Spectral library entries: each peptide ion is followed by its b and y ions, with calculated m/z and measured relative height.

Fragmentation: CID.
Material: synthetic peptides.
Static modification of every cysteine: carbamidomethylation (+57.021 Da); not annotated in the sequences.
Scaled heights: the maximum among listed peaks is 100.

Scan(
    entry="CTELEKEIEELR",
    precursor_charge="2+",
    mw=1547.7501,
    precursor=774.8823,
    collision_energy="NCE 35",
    mass_to_charge=[262.0856,288.2030,381.1786,391.1282,394.7111,417.2456,445.6998,458.7585,502.2419,504.2122,523.2798,546.2882,566.7632,579.8219,631.2845,633.2549,644.3432,659.3723,687.8265,694.8670,761.3498,788.4149,890.3924,916.5098,1003.4765,1045.5524,1132.5190,1158.6365,1261.5616,1287.6791,1374.6458],
    intensity=[11,45,2,30,5,26,2,7,3,17,4,33,2,13,3,18,25,58,4,12,8,65,14,100,16,73,17,43,26,15,8],
    ion=["b2","y2","b6++","b3","y6++","y3","b7++","y7++","b8++","b4","y8++","y4","b9++","y9++","b10++","b5","y10++","y5","b11++","y11++","b6","y6","b7","y7","b8","y8","b9","y9","b10","y10","b11"]
)

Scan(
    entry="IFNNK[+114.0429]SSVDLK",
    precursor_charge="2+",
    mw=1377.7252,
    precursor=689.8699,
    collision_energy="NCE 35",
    mass_to_charge=[260.1969,261.1598,375.2238,409.7114,445.7507,453.2274,474.2922,489.2456,502.7616,559.7936,561.3243,616.8171,633.3279,648.3563,731.3835,818.4155,890.4942,905.4476,1004.5371,1118.5801,1119.5430,1232.6270,1265.6484],
    intensity=[51,16,39,2,4,2,11,7,12,79,36,5,93,100,30,13,30,6,56,48,71,19,3],
    ion=["y2","b2","y3","b6++","y7++","b7++","y4","b4","b8++","y9++","y5","b10++","y10++","y6","b5","b6","y7","b7","y8","y9","b9","b10","y10"]
)

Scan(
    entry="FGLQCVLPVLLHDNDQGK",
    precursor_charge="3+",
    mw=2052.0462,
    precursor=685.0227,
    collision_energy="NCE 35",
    mass_to_charge=[205.0972,318.1812,332.1928,407.1779,446.2398,447.2198,463.7200,520.2620,561.2627,606.2704,618.3226,674.8646,676.2897,705.3389,724.3988,746.9027,804.4141,813.3486,818.4229,861.4376,868.4434,924.9855,926.4326,953.4962,1014.5441,1039.5167,1127.6282,1235.6378],
    intensity=[2,7,6,4,9,3,3,3,4,5,44,16,8,4,34,3,100,12,8,12,29,6,9,12,3,2,2,6],
    ion=["b2","b3","y3","y7++","b4","y4","y8++","y9++","y5","b5","y11++","y12++","y6","b6","y13++","b13++","y14++","y7","b7","b15++","y15++","y16++","y8","y17++","b9","y9","b10","y11"]
)

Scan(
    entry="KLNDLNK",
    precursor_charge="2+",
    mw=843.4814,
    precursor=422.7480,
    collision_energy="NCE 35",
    mass_to_charge=[147.1128,242.1863,261.1557,292.6738,302.1585,356.2292,358.7005,374.2398,471.2562,489.2667,584.3402,603.3097,698.3832,716.3937],
    intensity=[11,26,8,2,1,6,3,57,46,5,15,63,16,100],
    ion=["y1","b2","y2","b5++","y5++","b3","y6++","y3","b4","y4","b5","y5","b6","y6"]
)

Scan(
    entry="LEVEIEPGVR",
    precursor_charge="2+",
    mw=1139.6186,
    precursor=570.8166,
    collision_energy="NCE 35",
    mass_to_charge=[175.1190,243.1339,274.1874,331.2088,342.2024,400.2191,428.2616,449.7533,471.2449,514.2745,557.3042,584.3290,670.3882,713.3716,799.4308,810.4244,898.4993,966.5142,1027.5419],
    intensity=[3,51,1,2,22,1,80,59,32,6,70,22,62,45,69,2,100,8,2],
    ion=["y1","b2","y2","y3","b3","y7++","y4","y8++","b4","y9++","y5","b5","y6","b6","y7","b7","y8","b9","y9"]
)

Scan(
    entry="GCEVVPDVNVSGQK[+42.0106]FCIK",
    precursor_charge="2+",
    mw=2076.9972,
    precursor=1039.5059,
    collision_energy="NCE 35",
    mass_to_charge=[347.1020,420.2275,446.1704,545.2388,567.2960,737.4015,757.3185,767.3901,816.9243,856.3869,865.4600,866.4586,922.4815,930.9799,966.4531,970.4299,1009.5135,1010.9952,1069.4983,1108.5819,1156.5303,1222.6249,1321.6932,1341.6104,1436.7202,1511.7158,1533.7729,1632.8414,1658.7843,1931.8990],
    intensity=[2,2,6,14,2,3,1,14,11,7,1,2,5,2,1,2,14,1,4,6,2,17,5,2,2,3,100,5,2,1],
    ion=["b3","y3","b4","b5","y4","y5","b7","y13++","y14++","b8","y6","y15++","y7","y16++","b17++","b9","y8","y17++","b10","y9","b11","y10","y11","b13","y12","b14","y13","y14","b15","b17"]
)

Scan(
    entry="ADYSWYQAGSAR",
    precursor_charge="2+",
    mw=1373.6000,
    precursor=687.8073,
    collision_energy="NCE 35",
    mass_to_charge=[246.1561,333.1881,350.1347,390.2096,437.1667,461.2467,469.7276,513.2436,589.3052,594.7753,623.2460,652.2888,752.3686,786.3093,914.3679,938.4479,985.4050,1025.4799,1042.4265,1129.4585,1188.5432,1200.4956],
    intensity=[6,15,5,36,11,41,3,2,48,52,29,5,100,21,19,39,24,33,15,6,2,4],
    ion=["y2","y3","b3","y4","b4","y5","y8++","y9++","y6","y10++","b5","y11++","y7","b6","b7","y8","b8","y9","b9","b10","y10","b11"]
)

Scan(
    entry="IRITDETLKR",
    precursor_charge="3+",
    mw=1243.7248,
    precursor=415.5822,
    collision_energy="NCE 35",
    mass_to_charge=[175.1190,208.6526,259.1765,270.1924,300.1792,303.2139,323.6978,364.7005,381.2112,383.2765,431.7351,484.3242,488.2771,517.3456,535.8138,566.3276,599.3511,646.3882,728.3937,761.4152,829.4414,942.5255],
    intensity=[17,4,27,4,2,26,55,2,3,4,2,4,7,18,2,2,100,6,20,2,5,1],
    ion=["y1","y3++","y4++","b2","b5++","y2","y5++","b6++","y6++","b3","y7++","b4","y8++","y4","b9++","y9++","b5","y5","b6","y6","b7","b8"]
)

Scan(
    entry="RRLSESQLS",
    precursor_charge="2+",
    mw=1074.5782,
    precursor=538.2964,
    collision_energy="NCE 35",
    mass_to_charge=[219.1339,313.2095,321.6877,365.2037,426.2935,429.2330,434.2245,460.2458,485.7751,513.3256,642.3682,650.2991,729.4002,763.3832,857.4588,919.4843],
    intensity=[3,7,23,8,3,56,5,10,100,5,5,2,3,1,4,4],
    ion=["y2","b2","b5++","b6++","b3","b7++","y4","y8++","b8++","b4","b5","y6","b6","y7","b7","y8"]
)

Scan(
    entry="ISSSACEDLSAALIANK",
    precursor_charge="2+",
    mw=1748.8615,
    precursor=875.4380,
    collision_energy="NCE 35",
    mass_to_charge=[261.1557,332.1928,375.1874,445.2769,446.2245,508.2928,558.3610,572.8140,606.2552,629.3981,652.8294,688.3480,700.4352,731.8640,735.2978,775.3799,787.4672,818.8960,850.3247,900.5513,963.4088,1015.5782,1050.4408,1121.4779,1144.6208,1192.5150,1304.6515,1305.5991,1375.6886,1418.6832,1462.7206,1489.7203,1549.7527,1603.7632,1636.7847],
    intensity=[8,66,1,61,17,2,44,1,3,44,8,6,58,5,10,32,88,13,26,34,21,60,7,12,60,31,100,66,28,53,15,16,6,10,2],
    ion=["y2","y3","b4","y4","b5","y10++","y5","y11++","b6","y6","y12++","y13++","y7","y14++","b7","y15++","y8","y16++","b8","y9","b9","y10","b10","b11","y11","b12","y12","b13","y13","b14","y14","b15","y15","b16","y16"]
)

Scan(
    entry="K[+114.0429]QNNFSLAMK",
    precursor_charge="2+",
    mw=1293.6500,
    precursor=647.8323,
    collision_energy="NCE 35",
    mass_to_charge=[278.1533,349.1904,371.2037,417.1987,462.2745,473.7407,485.2467,509.2592,526.7633,549.3065,574.7795,599.2896,696.3749,746.3580,810.4178,833.3900,924.4608,946.4741,1017.5112,1052.5193,1148.5518],
    intensity=[17,27,18,1,13,2,9,4,2,29,4,8,19,13,20,8,100,18,26,13,19],
    ion=["y2","y3","b2","b6++","y4","b7++","b3","b8++","y9++","y5","b9++","b4","y6","b5","y7","b6","y8","b7","b8","y9","b9"]
)

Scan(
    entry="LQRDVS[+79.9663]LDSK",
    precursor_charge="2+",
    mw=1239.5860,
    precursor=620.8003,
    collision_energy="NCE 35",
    mass_to_charge=[234.1448,242.1499,349.1718,390.1760,398.2510,422.1784,446.7180,462.2558,500.2290,504.2315,513.2780,547.7476,564.2582,612.3464,629.2542,728.3226,779.3447,843.3495,892.4288,999.4507,1007.4557,1094.4878],
    intensity=[69,3,16,3,6,2,1,23,10,3,38,9,7,100,5,7,3,5,5,5,40,7],
    ion=["y2","b2","y3","b6++","b3","y7++","b7++","y4","y8++","b8++","b4","b9++","y9++","b5","y5","y6","b6","y7","b7","y8","b8","b9"]
)

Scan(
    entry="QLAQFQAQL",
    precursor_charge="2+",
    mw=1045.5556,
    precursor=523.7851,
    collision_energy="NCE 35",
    mass_to_charge=[242.1499,260.1605,313.1870,331.1976,441.2456,459.2562,588.3140,606.3246,716.3726,734.3832,787.4097,915.4683],
    intensity=[10,10,3,18,18,100,12,12,43,3,20,35],
    ion=["b2","y2","b3","y3","b4","y4","b5","y5","b6","y6","b7","b8"]
)

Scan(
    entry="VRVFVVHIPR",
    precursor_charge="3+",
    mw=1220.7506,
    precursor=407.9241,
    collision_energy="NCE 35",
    mass_to_charge=[128.5920,136.5895,175.1190,251.6604,256.1768,261.6610,272.1717,301.1947,311.1952,350.7289,355.2452,360.7294,385.2558,419.2583,434.2636,475.8004,483.7978,502.3136,522.3147,524.3267,561.8484,601.3820,621.3831,700.4504,837.5094],
    intensity=[15,6,15,12,6,100,65,12,33,33,10,4,100,71,4,35,6,27,100,10,38,85,12,88,2],
    ion=["b2++","y2++","y1","b4++","b2","y4++","y2","b5++","y5++","b6++","b3","y6++","y3","b7++","y7++","b8++","y8++","b4","y4","b9++","y9++","b5","y5","b6","b7"]
)